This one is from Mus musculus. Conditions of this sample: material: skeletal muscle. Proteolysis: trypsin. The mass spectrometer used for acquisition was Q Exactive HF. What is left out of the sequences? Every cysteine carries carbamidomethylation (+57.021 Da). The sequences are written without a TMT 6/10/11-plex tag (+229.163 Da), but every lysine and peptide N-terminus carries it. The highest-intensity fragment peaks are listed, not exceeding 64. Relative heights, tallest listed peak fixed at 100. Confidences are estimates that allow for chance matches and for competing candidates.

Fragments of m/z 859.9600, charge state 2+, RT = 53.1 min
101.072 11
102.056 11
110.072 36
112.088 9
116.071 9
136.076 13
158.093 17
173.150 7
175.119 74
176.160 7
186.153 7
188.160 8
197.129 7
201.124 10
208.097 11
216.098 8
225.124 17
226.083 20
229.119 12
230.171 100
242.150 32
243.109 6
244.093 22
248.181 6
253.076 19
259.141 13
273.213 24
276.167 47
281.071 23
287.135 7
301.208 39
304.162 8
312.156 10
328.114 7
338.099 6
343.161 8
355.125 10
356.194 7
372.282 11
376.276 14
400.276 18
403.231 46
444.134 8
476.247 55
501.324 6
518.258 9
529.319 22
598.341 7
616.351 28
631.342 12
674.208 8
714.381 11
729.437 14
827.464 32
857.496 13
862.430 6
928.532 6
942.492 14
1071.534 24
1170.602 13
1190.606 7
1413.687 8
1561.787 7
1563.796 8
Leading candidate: AVESLQASLDAETR
Estimated confidence: secure
Modified residues: only the fixed ones; Molecular formula: C69[13C]4H124N19[15N]O27; Monoisotopic mass: 1717.9049 Da; Error: +0.3 ppm; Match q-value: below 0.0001; Taxon: Mus musculus; Stretches of unproven order: S8-D10, A11-E12
Peak assignments: 230.171 [tag ion] | 175.119 [y1] | 476.247 [y4] | 276.167 [y2] | 301.208 [b1] | 616.351 [b4] | 273.213 [a1] | 529.319 [b3] | 400.276 [b2] | 158.093 [y1-NH3] | 729.437 [b5] | 259.141 [y2-NH3] | 857.496 [b6] | 101.072 [imm Q] | 102.056 [imm E] | 372.282 [a2] | 112.088 [imm R-NH3] | 287.135 [internal QAS] | 598.341 [b4-H2O] | 1190.606 [y11] | 501.324 [a3] | 862.430 [y8] | 928.532 [b7]